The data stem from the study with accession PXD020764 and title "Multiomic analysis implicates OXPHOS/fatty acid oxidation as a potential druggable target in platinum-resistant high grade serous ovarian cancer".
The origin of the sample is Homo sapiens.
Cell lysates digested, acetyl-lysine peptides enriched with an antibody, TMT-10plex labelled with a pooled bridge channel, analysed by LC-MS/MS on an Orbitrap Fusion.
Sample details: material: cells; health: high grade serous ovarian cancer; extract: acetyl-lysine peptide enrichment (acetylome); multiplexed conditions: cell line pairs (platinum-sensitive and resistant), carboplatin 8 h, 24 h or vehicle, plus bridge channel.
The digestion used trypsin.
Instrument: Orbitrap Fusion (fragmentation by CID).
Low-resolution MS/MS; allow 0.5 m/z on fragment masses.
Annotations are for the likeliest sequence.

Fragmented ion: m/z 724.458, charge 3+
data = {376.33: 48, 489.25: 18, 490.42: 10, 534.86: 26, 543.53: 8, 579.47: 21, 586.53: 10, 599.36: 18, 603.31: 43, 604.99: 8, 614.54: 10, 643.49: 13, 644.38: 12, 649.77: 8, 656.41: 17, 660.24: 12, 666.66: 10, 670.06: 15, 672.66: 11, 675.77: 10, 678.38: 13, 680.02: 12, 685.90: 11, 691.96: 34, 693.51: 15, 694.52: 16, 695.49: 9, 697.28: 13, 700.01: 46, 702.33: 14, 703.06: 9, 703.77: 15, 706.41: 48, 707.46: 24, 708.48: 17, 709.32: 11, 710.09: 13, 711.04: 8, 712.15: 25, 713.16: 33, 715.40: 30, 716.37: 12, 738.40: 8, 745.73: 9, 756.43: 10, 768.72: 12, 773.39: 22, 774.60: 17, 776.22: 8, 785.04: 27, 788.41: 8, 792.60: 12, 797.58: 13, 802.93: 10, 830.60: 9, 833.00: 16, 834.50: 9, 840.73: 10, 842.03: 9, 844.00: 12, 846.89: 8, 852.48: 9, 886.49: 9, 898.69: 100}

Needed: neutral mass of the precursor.
That works out to 2170.352 Da: (m/z − 1.00728) × 3.

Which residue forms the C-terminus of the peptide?
Lysine, i.e. K.

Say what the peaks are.
376.33 (y1), 489.25 (y2), 579.47 (b9²⁺), 603.31 (y3), 643.49 (b10²⁺), 656.41 (b4), 700.01 (b11²⁺), 710.09 (y10²⁺), 756.43 (y4-NH3), 773.39 (y4), 785.04 (b12²⁺), 834.50 (b6-H2O), 842.03 (b13²⁺), 852.48 (b6), 886.49 (y5), 898.69 (b14²⁺)

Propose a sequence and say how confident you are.
(tmt)-LVTLPVSFAQLK(ac)NLK(tmt) (99%)

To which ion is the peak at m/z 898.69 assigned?
m/z 898.69 represents b14²⁺, namely the first 14 residues (LVTLPVSFAQLKNL), charge 2+.